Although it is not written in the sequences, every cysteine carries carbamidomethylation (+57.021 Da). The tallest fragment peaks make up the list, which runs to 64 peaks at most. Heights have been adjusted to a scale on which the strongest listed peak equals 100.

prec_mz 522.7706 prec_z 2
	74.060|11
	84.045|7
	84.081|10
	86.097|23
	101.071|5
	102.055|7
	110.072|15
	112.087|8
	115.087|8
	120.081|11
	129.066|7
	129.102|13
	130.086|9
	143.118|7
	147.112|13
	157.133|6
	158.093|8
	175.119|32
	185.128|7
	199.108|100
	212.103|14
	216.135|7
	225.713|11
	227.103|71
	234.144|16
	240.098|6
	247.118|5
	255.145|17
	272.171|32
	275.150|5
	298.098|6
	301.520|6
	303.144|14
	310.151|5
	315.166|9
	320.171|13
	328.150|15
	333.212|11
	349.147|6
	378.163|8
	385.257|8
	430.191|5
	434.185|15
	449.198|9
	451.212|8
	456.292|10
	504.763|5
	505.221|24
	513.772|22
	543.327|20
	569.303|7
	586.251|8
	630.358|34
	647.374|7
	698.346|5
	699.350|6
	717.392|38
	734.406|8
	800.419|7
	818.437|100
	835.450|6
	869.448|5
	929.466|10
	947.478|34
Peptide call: PETSSSALPR
Confidence: 0.99
Mods: none
Elemental formula: C43H73N13O17
Monoisotopic mass: 1043.5247 Da
Explained intensity: 64%
Backbone bonds with an ion: 9 of 9
Measured neutral mass: 1043.527 Da
Order taken from the database: none
Peaks accounted for: 175.12 y1 | 272.17 y2 | 385.26 y3 | 456.29 y4 | 543.33 y5 | 630.36 y6 | 717.39 y7 | 818.44 y8 | 947.48 y9 | 227.10 b2 | 328.15 b3 | 158.09 y1-NH3 | 255.15 y2-NH3 | 800.42 y8-H2O | 929.47 y9-H2O | 199.11 a2 | 513.77 precursor-H2O++ | 157.13 internal AL-CO | 185.13 internal AL | 74.06 T immonium | 84.05 E-H2O immonium | 86.10 L/I immonium | 102.06 E immonium | 112.09 R-NH3 immonium

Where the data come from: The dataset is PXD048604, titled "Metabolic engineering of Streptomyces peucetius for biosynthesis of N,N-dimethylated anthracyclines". Organism(s): Streptomyces peucetius subsp. caesius. Protease used: trypsin. Which instrument and fragmentation? Q Exactive HF and HCD.